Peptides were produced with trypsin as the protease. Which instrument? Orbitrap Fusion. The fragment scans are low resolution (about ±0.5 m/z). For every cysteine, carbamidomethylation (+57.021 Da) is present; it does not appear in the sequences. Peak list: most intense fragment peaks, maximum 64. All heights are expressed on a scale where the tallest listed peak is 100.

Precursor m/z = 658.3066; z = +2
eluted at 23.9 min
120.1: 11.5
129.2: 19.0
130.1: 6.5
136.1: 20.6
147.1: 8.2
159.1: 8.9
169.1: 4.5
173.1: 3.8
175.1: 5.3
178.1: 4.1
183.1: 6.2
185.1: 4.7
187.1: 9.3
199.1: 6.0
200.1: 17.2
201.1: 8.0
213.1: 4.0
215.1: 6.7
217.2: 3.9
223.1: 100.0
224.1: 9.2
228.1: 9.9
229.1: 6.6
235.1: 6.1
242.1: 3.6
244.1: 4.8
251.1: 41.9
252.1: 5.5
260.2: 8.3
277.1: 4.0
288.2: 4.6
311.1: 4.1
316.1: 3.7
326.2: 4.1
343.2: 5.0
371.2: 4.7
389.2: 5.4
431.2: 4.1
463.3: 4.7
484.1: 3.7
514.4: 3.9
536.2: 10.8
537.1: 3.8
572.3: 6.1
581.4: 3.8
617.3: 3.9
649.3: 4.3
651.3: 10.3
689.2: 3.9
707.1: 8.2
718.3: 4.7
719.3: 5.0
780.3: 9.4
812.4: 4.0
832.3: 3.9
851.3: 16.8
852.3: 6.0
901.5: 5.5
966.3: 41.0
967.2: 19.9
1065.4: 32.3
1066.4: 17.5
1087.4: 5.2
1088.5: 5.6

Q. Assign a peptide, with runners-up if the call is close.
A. SYVDAEDFELK [0.99]

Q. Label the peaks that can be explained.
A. 120.1 = Imm-F | 129.2 = y_1-H2O+ | 136.1 = Imm-Y | 147.1 = y_1+ | 223.1 = a_2+ | 242.1 = y_2-H2O+ | 251.1 = b_2+ | 260.2 = y_2+ | 326.2 = y_5++ | 371.2 = y_3-H2O+ | 389.2 = y_3+ | 536.2 = y_4+ or b_5+ | 649.3 = parent-H2O++ | 651.3 = y_5+ | 780.3 = y_6+ or b_7+ | 851.3 = y_7+ | 852.3 = y_7+ iso1 | 966.3 = y_8+ | 967.2 = y_8+ iso1 | 1065.4 = y_9+ | 1066.4 = y_9+ iso1